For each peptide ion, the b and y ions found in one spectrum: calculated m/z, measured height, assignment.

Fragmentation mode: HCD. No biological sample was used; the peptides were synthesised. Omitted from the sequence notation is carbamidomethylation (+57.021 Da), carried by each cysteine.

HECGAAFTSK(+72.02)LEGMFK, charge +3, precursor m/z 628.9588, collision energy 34
* 147.113	85 y1
* 267.109	41 b2
* 294.181	63 y2
* 482.243	83 y4
* 611.286	81 y5
* 724.370	100 y6
* 924.486	40 y7
* 1011.518	58 y8

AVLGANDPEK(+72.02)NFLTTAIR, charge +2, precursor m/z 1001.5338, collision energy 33
* 171.113	20 b2
* 175.119	25 y1
* 284.197	3 b3
* 288.203	8 y2
* 341.218	7 b4
* 359.240	7 y3
* 412.255	3 b5
* 460.288	11 y4
* 561.336	17 y5
* 641.325	4 b7
* 674.420	11 y6
* 681.375	18 y11(2+)
* 821.488	14 y7
* 935.531	28 y8
* 1135.647	17 y9
* 1264.690	6 y10
* 1361.742	100 y11
* 1476.769	20 y12
* 1590.812	14 y13
* 1661.849	3 y14
* 1718.871	8 y15
* 1831.955	2 y16

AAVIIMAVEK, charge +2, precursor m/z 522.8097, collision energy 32
* 143.081	31 b2
* 147.113	78 y1
* 242.150	86 b3
* 276.155	23 y2
* 345.696	4 y6(2+)
* 375.224	14 y3
* 446.261	14 y4
* 468.318	3 b5
* 577.301	59 y5
* 599.359	12 b6
* 690.385	100 y6
* 769.464	7 b8
* 803.470	97 y7
* 973.575	5 y9

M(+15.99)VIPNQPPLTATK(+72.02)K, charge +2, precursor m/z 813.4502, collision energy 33
* 147.113	6 y1
* 247.111	61 b2
* 347.229	5 y2
* 360.195	73 b3
* 415.753	2 y7(2+)
* 448.277	4 y3
* 464.279	6 y8(2+)
* 519.314	6 y4
* 620.361	10 y5
* 633.856	11 y11(2+)
* 690.398	3 y12(2+)
* 699.349	3 b6
* 830.498	14 y7
* 893.455	2 b8
* 927.551	100 y8
* 1055.609	3 y9
* 1169.652	4 y10
* 1266.705	93 y11
* 1379.789	3 y12

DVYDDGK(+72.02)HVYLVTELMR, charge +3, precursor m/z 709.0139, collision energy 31
* 175.119	100 y1
* 215.103	72 b2
* 306.159	3 y2
* 325.171	5 y5(2+)
* 378.166	10 b3
* 419.243	29 y3
* 493.193	7 b4
* 548.286	21 y4
* 562.313	2 y9(2+)
* 630.842	28 y10(2+)
* 649.334	63 y5
* 665.241	6 b6
* 730.900	2 y11(2+)
* 748.402	44 y6
* 759.411	21 y12(2+)
* 816.924	25 y13(2+)
* 861.486	48 y7
* 955.969	73 y15(2+)
* 1002.416	4 b8
* 1024.550	75 y8
* 1101.485	13 b9
* 1123.618	34 y9
* 1260.677	33 y10
* 1377.632	2 b11

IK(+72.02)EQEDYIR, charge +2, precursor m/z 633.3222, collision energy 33
* 175.119	57 y1
* 288.203	5 y2
* 314.207	21 b2
* 443.250	6 b3
* 451.266	16 y3
* 566.293	9 y4
* 576.780	6 y8(2+)
* 695.336	14 y5
* 823.394	39 y6
* 952.437	100 y7
* 1152.553	37 y8

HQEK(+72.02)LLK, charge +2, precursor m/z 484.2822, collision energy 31
* 147.113	100 y1
* 260.197	40 y2
* 266.125	48 b2
* 298.145	30 b4(2+)
* 354.687	8 b5(2+)
* 373.281	9 y3
* 395.167	8 b3
* 411.229	1 b6(2+)
* 415.753	1 y6(2+)
* 573.397	12 y4
* 595.283	56 b4
* 702.440	37 y5
* 708.367	89 b5
* 821.452	35 b6
* 830.498	63 y6

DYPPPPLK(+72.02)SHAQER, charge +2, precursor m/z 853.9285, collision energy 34
* 175.119	16 y1
* 279.098	11 b2
* 569.304	20 y9(2+)
* 617.831	100 y10(2+)
* 666.357	58 y11(2+)
* 714.883	62 y12(2+)
* 727.348	9 y6
* 1137.601	23 y9
* 1234.654	49 y10
* 1331.707	48 y11

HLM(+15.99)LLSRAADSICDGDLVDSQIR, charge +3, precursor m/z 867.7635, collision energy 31
* 175.119	27 y1
* 251.150	14 b2
* 288.203	13 y2
* 416.262	12 y3
* 473.254	2 y8(2+)
* 503.294	23 y4
* 559.278	1 y10(2+)
* 606.314	7 b11(2+)
* 618.321	31 y5
* 695.835	1 y12(2+)
* 711.386	2 b6
* 717.389	31 y6
* 828.895	4 b15(2+)
* 830.473	23 y7
* 867.902	2 y16(2+)
* 886.409	2 b16(2+)
* 942.951	6 b17(2+)
* 945.500	11 y8
* 945.952	3 y17(2+)
* 989.468	2 y18(2+)
* 992.485	2 b18(2+)
* 1002.521	32 y9
* 1117.548	100 y10
* 1157.544	6 b21(2+)
* 1176.070	1 y21(2+)
* 1232.612	5 y22(2+)
* 1663.759	4 y15

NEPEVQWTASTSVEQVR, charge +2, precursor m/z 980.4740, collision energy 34
* 175.119	100 y1
* 244.093	23 b2
* 402.246	15 y3
* 905.469	34 y8
* 976.506	46 y9
* 1077.553	83 y10
* 1263.633	91 y11
* 1391.691	51 y12

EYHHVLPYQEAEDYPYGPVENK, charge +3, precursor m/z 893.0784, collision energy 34
* 147.113	46 y1
* 261.156	23 y2
* 452.232	28 y8(2+)
* 567.231	39 b4
* 584.283	16 b9(2+)
* 586.320	17 y5
* 591.277	19 y10(2+)
* 643.341	64 y6
* 648.804	18 b10(2+)
* 666.299	60 b5
* 779.383	100 b6
* 806.404	28 y7
* 876.436	52 b7
* 903.457	94 y8
* 1066.520	26 y9
* 1310.590	18 y11

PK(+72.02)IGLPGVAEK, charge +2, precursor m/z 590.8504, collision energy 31
* 147.113	100 y1
* 298.176	82 b2
* 339.713	2 b6(2+)
* 347.193	25 y3
* 368.224	2 b7(2+)
* 411.260	16 b3
* 417.758	4 b8(2+)
* 446.261	16 y4
* 453.276	3 b9(2+)
* 468.282	6 b4
* 503.282	1 y5
* 542.324	7 y10(2+)
* 581.366	8 b5
* 600.335	49 y6
* 678.419	5 b6
* 713.419	7 y7
* 735.440	9 b7
* 770.441	51 y8
* 883.525	37 y9
* 905.545	3 b9
* 1083.641	5 y10